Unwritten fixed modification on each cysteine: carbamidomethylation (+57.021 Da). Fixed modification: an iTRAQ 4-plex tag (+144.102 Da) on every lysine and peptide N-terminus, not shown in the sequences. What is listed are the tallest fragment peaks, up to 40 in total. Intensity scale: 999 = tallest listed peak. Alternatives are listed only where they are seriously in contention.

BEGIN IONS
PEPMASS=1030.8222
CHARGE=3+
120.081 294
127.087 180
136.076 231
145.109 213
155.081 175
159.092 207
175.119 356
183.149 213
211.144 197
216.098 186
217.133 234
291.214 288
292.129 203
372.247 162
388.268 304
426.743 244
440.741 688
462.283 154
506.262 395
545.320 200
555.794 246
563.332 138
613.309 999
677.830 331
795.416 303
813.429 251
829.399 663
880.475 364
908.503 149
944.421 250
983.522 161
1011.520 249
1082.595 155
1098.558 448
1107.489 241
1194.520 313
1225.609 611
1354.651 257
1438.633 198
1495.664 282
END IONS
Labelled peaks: y1 = 175.119, y6 = 829.399, y7 = 944.421, y8 = 1107.489, y9 = 1194.520, y11 = 1438.633, y12 = 1495.664, b2 = 372.247, b7 = 880.475, b7++ = 440.741, b8 = 1011.520, b8++ = 506.262, b9++ = 555.794, b10 = 1225.609, b10++ = 613.309, b11 = 1354.651, b11++ = 677.830, a8 = 983.522, int PG-CO = 127.087, int PG = 155.081, imm F = 120.081, imm Y = 136.076, imm W = 159.092, whole tag = 145.109
Best candidate: ARPPGQEMVDELQGPFSYDFSYWAR
How sure: very high
Chemical formula: C138[13C]3H200N35[15N]O41S | Calculated mass: 3089.4463 Da | Explained intensity: 69% | Bond coverage: 13 of 24 | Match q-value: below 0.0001 | Source protein: BOS complex subunit NOMO1 (Nomo1, Q6GQT9) | Protein positions: 726-750 | Organism: Mus musculus | Observed mass: 3089.445 Da

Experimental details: The sample was sourced from Mus musculus. Recorded for this sample: material: sperm; itraq mix: Cmtm4 knockout and wild type. Proteins were subjected to digestion with trypsin. Acquisition instrument: Q Exactive.